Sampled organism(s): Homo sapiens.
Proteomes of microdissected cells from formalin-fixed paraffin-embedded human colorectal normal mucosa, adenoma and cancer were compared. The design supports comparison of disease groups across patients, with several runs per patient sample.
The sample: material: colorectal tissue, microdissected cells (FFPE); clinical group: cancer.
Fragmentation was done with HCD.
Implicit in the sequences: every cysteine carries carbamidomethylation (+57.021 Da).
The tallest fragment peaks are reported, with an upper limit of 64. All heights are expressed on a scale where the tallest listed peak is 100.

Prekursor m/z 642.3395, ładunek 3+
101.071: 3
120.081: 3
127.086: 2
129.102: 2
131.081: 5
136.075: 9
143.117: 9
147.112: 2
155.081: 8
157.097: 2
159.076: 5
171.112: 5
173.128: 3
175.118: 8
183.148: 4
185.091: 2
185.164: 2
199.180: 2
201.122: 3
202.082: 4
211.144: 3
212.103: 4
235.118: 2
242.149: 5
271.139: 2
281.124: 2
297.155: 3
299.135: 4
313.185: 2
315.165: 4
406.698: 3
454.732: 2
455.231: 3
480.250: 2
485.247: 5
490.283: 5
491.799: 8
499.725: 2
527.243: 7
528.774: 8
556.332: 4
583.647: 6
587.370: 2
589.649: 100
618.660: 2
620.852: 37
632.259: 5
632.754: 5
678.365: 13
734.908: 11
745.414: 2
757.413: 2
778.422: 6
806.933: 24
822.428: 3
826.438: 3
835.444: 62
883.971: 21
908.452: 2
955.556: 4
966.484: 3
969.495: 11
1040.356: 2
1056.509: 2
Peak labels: y17^3 (589.649); y16^2 (835.444); y11^2 (620.852); y15^2 (806.933); y17^2 (883.971); y12^2 (678.365); y13^2 (734.908); y1 (175.118); internal-PG (155.081); internal-PGGSID (527.243); y14^2 (778.422); b2 (159.076); a2 (131.081); internal-PL-CO (183.148); y9 (955.556); internal-SPGG (299.135); y10^2 (556.332); internal-PGG (212.103); internal-GGSI (315.165); internal-GGS (202.082); internal-PL (211.144); y16-H2O^2 (826.438); internal-SI-CO (173.128); internal-SI (201.122); y18^3 (618.660); internal-PG-CO (127.086); y7 (745.414); internal-SP (185.091); internal-SP-CO (157.097)
Shortlist:
1) ASPGGSIDERPLSSSPLVR, probability 99%
Modifications: none
Formula: C81H137N25O29
Precursor mass error: -2.5 ppm
Backbone bonds with an ion: 12 of 18
Source protein: Heat shock factor protein 1 (HSF1, Q00613)
Protein's organism: Homo sapiens
Precursor neutral mass: 1923.997 Da
Order not fixed by the main ion series: P11-L12, S13-V18